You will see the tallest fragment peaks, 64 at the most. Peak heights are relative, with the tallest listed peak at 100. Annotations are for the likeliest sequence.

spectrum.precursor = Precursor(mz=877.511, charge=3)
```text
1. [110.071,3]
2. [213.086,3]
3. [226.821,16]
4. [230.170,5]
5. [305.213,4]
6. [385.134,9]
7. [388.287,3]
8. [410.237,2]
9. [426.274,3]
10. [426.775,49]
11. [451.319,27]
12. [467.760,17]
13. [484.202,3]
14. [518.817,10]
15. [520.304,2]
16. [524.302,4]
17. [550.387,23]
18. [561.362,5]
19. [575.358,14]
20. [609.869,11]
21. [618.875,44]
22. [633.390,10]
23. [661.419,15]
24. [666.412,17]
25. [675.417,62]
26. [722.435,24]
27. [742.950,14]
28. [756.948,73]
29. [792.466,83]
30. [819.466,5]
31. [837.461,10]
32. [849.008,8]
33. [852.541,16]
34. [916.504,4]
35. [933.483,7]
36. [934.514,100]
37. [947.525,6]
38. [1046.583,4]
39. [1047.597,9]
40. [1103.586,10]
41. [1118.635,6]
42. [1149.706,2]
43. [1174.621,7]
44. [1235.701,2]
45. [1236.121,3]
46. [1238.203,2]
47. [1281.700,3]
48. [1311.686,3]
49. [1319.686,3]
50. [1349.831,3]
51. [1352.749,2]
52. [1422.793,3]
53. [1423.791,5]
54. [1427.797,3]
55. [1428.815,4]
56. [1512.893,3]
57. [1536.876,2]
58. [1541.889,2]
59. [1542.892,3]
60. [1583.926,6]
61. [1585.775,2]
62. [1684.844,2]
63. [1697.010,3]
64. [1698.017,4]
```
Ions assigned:
y1	451.32
y2	550.39
y4	722.44
y5	837.46
y6	934.51
y6 2+	467.76
y7	1047.60
y7 2+	524.30
y8	1118.64
y9	1281.70
b2	852.54
b2 2+	426.78
b4 2+	518.82
b5	1149.71
b5 2+	575.36
b6 2+	618.88
b7	1349.83
b7 2+	675.42
b8	1512.89
b8 2+	756.95
b9	1583.93
b9 2+	792.47
b10	1697.01
b10 2+	849.01
y6-H2O	916.50
b6-H2O 2+	609.87
b7-H2O 2+	666.41
int DP	213.09
int PDGD	385.13
int PDGDV	484.20
whole tag	305.21
b10 M+1	1698.02
Peptide: (tmtpro)-K(tmtpro)DPSLSLYAIPDGDVK(tmtpro)
Match confidence: 0.99
PTMs: a TMTpro tag on the N-terminus, a TMTpro tag on K1 and a TMTpro tag on K16; Monoisotopic mass: 2629.5149 Da; Bonds covered: 12 of 15; Neutral mass: 2629.511 Da; Order not fixed by the main ion series: K1-D2, P3-S4, G13-D14
Further peaks fit a co-eluting peptide: (tmtpro)-NTLWQVGTDHAGIATQMVVER/3 at m/z 877.46, with b2 520.30, b3 633.39, b4 819.47, y8 933.48, b5 947.53, y10 1103.59, y11 1174.62, y12 1311.69, b9 1319.69

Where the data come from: Protein cleavage by trypsin. For these measurements the instrument was Orbitrap Fusion Lumos.